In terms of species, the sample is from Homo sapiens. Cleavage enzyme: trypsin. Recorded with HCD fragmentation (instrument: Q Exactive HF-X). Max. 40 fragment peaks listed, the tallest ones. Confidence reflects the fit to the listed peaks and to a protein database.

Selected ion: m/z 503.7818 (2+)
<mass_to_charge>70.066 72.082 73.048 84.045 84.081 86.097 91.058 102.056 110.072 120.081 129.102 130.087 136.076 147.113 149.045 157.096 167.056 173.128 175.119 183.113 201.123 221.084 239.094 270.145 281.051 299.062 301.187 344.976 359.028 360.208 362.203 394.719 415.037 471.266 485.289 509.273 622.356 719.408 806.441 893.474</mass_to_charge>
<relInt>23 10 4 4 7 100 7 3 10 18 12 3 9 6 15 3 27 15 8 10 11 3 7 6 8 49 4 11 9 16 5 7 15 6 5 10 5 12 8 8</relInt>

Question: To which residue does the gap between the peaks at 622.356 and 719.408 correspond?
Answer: Gap: 97.052 | Match: proline (P) | Residue mass: 97.053

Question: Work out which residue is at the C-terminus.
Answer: K = lysine.

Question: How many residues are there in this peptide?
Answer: 9 residues in total.

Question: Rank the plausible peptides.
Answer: ISSPLFNTK, 0.99

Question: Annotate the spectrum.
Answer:
- immonium L/I, 86.10
- immonium P, 70.07
- immonium F, 120.08
- y6^2+, 360.21
- a2, 173.13
- y6, 719.41
- y1-18, 129.10
- b2, 201.12
- b2-18, 183.11
- y4, 509.27
- y7, 806.44
- y8, 893.47
- y7-18^2+, 394.72
- immonium K-17, 84.08
- y1, 147.11
- b3-18, 270.15
- y5, 622.36
- y3, 362.20
- y1-17, 130.09